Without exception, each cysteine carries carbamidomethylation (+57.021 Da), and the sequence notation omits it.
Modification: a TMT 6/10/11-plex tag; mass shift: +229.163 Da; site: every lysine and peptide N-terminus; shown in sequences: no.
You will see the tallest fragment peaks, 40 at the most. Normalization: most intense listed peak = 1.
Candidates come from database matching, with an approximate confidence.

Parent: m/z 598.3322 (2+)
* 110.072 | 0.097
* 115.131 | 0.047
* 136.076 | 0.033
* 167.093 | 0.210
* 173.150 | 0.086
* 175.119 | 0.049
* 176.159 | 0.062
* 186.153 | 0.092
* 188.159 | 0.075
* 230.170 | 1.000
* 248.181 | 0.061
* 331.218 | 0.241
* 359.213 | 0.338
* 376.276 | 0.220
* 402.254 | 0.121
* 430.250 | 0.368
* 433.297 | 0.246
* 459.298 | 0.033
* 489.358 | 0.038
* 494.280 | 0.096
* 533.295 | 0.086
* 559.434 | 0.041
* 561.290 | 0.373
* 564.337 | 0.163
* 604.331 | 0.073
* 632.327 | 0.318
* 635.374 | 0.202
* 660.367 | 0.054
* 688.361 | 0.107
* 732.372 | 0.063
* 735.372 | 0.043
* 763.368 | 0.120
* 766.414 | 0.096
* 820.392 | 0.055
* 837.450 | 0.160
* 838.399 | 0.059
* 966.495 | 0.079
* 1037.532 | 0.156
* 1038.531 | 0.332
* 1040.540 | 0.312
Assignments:
- whole tag, 230.17
- a(1), 331.22
- b(1), 359.21
- y(1), 376.28
- a(2), 402.25
- b(2), 430.25
- y(2), 433.30
- a(3), 533.30
- b(3), 561.29
- y(3), 564.34
- a(4), 604.33
- b(4), 632.33
- y(4), 635.37
- a(5), 735.37
- b(5), 763.37
- y(5), 766.41
- b(6), 820.39
- y(6), 837.45
Rank 1: EAMAMGK (prob. 99%)
Molecular formula: C45[13C]8H92N10[15N]2O14S2; Theoretical neutral mass: 1194.6506 Da; Matched intensity: 66%; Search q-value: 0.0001

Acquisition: Species sampled: Homo sapiens. Experimental condition: material: secretome (cell culture supernatant). The proteins had been digested by trypsin. MS/MS acquired on Q Exactive.